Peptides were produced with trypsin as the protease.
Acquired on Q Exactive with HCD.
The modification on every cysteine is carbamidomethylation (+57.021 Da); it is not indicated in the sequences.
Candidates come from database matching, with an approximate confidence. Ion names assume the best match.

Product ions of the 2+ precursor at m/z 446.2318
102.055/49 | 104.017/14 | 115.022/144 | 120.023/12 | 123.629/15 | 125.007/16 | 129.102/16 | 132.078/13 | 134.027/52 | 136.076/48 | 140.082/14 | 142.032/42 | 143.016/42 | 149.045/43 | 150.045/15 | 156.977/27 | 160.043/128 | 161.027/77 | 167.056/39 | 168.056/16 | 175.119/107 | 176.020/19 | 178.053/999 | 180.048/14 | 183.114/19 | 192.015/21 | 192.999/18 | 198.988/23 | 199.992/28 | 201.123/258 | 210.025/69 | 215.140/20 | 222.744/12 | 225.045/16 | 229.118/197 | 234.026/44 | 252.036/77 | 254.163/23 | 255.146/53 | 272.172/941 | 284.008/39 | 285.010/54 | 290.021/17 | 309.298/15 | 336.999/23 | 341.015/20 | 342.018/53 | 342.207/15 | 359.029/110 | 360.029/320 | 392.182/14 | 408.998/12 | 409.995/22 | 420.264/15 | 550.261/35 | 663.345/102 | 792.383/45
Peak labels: y2 (272.17) | a2 (201.12) | b2 (229.12) | y1 (175.12) | y5 (663.35) | y2-NH3 (255.15) | imm E (102.06) | imm Y (136.08) | y6 (792.38) | y4 (550.26) | y2-H2O (254.16) | internal LYD (392.18)
Putative peptide: VELYDPR (95%)
Mods: none
Elemental formula: C40H62N10O13
Calculated monoisotopic mass: 890.4498 Da
Precursor mass error: -0.8 ppm
Explained intensity: 40%
Backbone bonds with an ion: 5 of 6
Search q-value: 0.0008
Order taken from the database: Y4-D5